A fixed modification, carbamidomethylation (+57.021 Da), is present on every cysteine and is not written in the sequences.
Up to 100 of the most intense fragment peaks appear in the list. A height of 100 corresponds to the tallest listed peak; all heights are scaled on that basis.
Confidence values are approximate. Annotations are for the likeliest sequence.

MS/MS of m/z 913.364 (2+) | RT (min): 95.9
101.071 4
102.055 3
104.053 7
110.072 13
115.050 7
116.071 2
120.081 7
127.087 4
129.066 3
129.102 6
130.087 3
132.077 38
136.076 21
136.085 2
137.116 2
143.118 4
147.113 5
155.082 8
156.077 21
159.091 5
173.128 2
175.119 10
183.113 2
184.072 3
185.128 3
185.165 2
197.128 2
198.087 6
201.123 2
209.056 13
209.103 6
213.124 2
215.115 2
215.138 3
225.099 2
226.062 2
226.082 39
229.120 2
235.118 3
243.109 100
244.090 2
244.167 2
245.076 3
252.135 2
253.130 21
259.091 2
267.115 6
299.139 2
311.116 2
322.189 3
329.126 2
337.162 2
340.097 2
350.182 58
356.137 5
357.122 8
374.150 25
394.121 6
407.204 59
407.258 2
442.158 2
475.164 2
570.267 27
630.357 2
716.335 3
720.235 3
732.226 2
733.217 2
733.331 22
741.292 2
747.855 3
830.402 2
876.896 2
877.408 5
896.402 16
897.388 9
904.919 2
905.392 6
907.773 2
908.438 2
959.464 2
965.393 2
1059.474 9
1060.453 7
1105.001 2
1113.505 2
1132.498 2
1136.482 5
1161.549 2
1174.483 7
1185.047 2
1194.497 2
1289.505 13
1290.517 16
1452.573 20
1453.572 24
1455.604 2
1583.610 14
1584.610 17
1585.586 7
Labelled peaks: 156.077 [y1 +H], 253.130 [y2 +P], 350.182 [y3 +P], 407.204 [y4 +G], 570.267 [y5 +Y], 733.331 [y6 +Y], 896.402 [y7 +Y], 1174.483 [y9 +DY], 1289.505 [y10 +D], 1452.573 [y11 +Y], 1583.610 [y12 +M], 243.109 [b2 +NQ], 374.150 [b3 +M], 235.118 [y2-H2O], 225.099 [b2-H2O], 226.082 [b2-NH3], 356.137 [b3-H2O], 357.122 [b3-NH3], 215.115 [a2], 127.087 [internal GP-CO], 155.082 [internal GP], 252.135 [internal GPP], 394.121 [internal YDD], 442.158 [internal DYY], 101.071 [Q immonium], 104.053 [M immonium], 110.072 [H immonium], 136.076 [Y immonium], 1290.517 [y10 isotope], 1453.572 [y11 isotope], 1584.610 [y12 isotope]
Best candidate: NQMYDDYYYYGPPH (near certain)
Mods: none
Chemical formula: C85H104N18O26S
Calculated monoisotopic mass: 1824.7090 Da
Backbone bonds with an ion: 11 of 13
Organism: Homo sapiens
Precursor neutral mass: 1824.713 Da

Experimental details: Sample species: Homo sapiens. Sample conditions: material: formalin-fixed paraffin-embedded tumor tissue; clinical group: diffuse large B-cell lymphoma; mixed: patient tumor and super-SILAC cell line standard; extract: tryptic peptides, strong anion exchange fractionation. Fragmentation method: HCD.